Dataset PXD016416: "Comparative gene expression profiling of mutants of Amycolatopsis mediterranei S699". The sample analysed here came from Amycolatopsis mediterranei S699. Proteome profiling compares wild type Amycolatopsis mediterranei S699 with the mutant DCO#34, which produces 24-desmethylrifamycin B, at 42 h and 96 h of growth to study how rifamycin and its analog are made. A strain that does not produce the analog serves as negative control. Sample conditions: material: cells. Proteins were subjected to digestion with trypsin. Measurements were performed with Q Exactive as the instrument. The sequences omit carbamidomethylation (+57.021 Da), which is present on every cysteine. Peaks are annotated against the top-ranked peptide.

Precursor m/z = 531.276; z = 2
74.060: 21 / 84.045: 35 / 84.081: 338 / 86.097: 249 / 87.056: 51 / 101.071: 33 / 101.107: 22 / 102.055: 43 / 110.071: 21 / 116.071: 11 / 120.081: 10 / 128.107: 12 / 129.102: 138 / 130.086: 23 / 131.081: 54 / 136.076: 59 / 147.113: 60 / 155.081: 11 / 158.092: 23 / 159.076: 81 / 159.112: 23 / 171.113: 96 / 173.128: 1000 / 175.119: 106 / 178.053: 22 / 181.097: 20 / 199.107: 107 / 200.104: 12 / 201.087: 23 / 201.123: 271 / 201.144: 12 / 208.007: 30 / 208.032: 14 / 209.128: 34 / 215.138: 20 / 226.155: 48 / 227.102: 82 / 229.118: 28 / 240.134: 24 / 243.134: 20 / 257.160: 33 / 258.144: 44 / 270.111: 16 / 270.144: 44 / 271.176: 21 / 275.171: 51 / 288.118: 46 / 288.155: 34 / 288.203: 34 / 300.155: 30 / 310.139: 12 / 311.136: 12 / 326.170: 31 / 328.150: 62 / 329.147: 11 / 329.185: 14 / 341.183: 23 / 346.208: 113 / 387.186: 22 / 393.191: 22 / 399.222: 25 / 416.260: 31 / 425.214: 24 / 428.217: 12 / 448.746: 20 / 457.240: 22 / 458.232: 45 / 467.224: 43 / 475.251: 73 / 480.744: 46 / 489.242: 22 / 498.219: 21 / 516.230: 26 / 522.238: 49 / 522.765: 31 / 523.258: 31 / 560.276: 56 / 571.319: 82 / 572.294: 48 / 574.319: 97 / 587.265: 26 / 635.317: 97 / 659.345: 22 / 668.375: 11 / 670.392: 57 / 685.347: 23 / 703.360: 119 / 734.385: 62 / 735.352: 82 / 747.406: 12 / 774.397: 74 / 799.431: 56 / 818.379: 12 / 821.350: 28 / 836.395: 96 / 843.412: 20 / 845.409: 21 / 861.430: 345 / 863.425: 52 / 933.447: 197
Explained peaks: 147.113 y1 +K, 275.171 y2 +Q, 346.208 y3 +A, 475.251 y4 +E, 574.319 y5 +V, 703.360 y6 +E, 774.397 y7 +A, 861.430 y8 +S, 201.123 b2 +SL, 288.155 b3 +S, 129.102 y1-H2O, 130.086 y1-NH3, 257.160 y2-H2O, 258.144 y2-NH3, 329.185 y3-NH3, 457.240 y4-H2O, 685.347 y6-H2O, 843.412 y8-H2O, 270.144 b3-H2O, 341.183 b4-H2O, 173.128 a2, 522.765 precursor-NH3²⁺, 131.081 internal SA-CO, 159.076 internal SA, 200.104 internal AQ, 201.087 internal AE, 229.118 internal EV, 288.118 internal SAE, 300.155 internal AEV, 311.136 internal EAQ-H2O, 329.147 internal EAQ, 387.186 internal SAEV, 84.045 imm(E-H2O), 84.081 imm(K-NH3), 86.097 imm(L/I), 101.071 imm(Q), 101.107 imm(K), 102.055 imm(E)
Sequences that fit: {"SLSAEVEAQK": "very high"}
Elemental formula: C44H76N12O18; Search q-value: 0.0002; Measured neutral mass: 1060.537 Da